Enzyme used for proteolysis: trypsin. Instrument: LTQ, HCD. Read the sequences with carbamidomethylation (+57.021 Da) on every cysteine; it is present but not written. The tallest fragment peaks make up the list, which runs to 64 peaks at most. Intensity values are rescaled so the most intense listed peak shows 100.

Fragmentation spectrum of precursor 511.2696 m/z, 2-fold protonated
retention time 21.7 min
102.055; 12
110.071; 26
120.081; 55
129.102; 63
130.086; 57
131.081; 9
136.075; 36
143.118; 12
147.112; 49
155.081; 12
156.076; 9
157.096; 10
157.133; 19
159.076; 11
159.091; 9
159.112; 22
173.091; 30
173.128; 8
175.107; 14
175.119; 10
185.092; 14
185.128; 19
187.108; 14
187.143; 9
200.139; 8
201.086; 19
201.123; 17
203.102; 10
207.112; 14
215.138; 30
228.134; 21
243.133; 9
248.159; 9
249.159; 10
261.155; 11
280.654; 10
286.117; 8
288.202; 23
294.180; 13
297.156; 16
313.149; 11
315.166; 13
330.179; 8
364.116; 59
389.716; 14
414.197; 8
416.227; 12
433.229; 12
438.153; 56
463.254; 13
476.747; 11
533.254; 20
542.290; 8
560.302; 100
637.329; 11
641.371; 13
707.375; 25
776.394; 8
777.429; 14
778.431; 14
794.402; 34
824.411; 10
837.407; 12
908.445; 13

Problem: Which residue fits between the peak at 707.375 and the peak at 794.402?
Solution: Peak-to-peak difference 87.027; matches serine (S), residue mass 87.032.

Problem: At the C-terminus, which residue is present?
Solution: Lysine, symbol K.

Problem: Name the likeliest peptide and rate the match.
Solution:
* GGLSFPSQTK [high, 99%]

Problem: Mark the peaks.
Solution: 147.11 (y1 +K), 248.16 (y2 +T), 463.25 (y4 +SQ), 560.30 (y5 +P), 280.65 (y5++), 707.38 (y6 +F), 794.40 (y7 +S), 228.13 (b3 +GGL), 315.17 (b4 +S), 129.10 (y1-H2O), 130.09 (y1-NH3), 542.29 (y5-H2O), 776.39 (y7-H2O), 297.16 (b4-H2O), 200.14 (a3), 313.15 (int(PSQ)), 414.20 (int(PSQT)), 120.08 (Imm-F)

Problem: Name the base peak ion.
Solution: Peak m/z 560.302 -> y5: the last 5 residues (PSQTK), charge 1+.

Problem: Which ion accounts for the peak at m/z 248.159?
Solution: mz=248.159; ion=y2; description=the last 2 residues (TK), charge 1+

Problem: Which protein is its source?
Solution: Eukaryotic aspartyl protease family protein (F15G16.210, Q9M356), residues 267 to 276; the same sequence is also encoded elsewhere (other genes: 3).